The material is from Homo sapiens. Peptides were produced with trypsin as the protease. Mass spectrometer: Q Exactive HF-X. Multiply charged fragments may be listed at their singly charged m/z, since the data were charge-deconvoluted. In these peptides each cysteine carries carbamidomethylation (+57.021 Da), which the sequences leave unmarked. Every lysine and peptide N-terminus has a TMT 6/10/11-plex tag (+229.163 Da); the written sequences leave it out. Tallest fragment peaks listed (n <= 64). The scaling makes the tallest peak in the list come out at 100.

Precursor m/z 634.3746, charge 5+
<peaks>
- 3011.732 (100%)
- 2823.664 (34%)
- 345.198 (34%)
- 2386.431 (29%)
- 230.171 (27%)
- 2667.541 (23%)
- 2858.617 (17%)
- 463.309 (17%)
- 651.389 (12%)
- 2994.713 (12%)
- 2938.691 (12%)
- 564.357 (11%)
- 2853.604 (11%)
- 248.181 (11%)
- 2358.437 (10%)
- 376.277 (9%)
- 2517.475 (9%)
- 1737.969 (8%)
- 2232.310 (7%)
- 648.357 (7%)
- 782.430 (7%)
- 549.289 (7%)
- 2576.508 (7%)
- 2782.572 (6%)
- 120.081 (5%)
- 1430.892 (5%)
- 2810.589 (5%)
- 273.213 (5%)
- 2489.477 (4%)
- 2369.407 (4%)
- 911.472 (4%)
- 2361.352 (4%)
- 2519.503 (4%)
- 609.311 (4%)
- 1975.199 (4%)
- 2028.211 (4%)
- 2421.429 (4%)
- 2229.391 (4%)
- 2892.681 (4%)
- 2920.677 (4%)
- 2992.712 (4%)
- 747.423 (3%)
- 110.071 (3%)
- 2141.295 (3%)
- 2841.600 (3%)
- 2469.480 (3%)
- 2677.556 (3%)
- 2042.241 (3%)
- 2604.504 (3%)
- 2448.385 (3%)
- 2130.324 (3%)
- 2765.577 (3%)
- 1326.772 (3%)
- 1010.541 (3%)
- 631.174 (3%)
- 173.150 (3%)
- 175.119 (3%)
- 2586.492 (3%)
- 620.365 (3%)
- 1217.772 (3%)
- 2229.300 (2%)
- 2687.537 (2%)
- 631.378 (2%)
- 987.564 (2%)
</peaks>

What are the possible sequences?
N(deam)GFVVLKGRPCKIVEMSTSK
Certainty: 99%

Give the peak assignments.
120.081 (imm(F)); 230.171 (tag ion); 345.198 (b1); 376.277 (y1); 463.309 (y2); 549.289 (b3); 564.357 (y3); 620.365 (a4); 631.378 (CKI internal); 648.357 (b4); 651.389 (y4); 747.423 (b5); 782.430 (y5); 911.472 (y6); 1010.541 (y7); 1217.772 (b7); 1430.892 (b9); 1737.969 (y11); 2028.211 (b12-NH3); 2141.295 (b13-NH3); 2358.437 (a15); 2369.407 (b15-NH3); 2386.431 (b15); 2421.429 (y15); 2489.477 (a16); 2517.475 (b16); 2576.508 (a17); 2586.492 (b17-H2O); 2604.504 (b17); 2687.537 (b18-H2O); 2823.664 (y19)